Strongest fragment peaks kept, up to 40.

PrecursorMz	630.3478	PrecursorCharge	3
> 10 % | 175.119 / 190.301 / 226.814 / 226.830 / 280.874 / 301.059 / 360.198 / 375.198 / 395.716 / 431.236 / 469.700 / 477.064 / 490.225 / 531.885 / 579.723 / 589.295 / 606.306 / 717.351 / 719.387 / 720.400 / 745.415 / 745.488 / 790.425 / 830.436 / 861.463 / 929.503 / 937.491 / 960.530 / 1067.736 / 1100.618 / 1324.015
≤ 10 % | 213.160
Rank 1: [+304.2071]-GDEIAAVVLQVDAER [99%]
Modifications: a TMTpro tag on the N-terminus
Calculated mass: 1888.0226 Da
Error: -0.6 ppm
Bond coverage: 11 of 14
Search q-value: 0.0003
Neutral mass: 1888.022 Da
Ions assigned: y(1) 175.119; int(VL) 213.160; y(3) 375.198; y(4) 490.225; y(5) 589.295; b(3) 606.306; y(6) 717.351; b(4) 719.387; b(5) 790.425; y(7) 830.436; b(6) 861.463; y(8) 929.503; b(7) 960.530

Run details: The protease used was trypsin. Mass spectrometer: Orbitrap Fusion Lumos.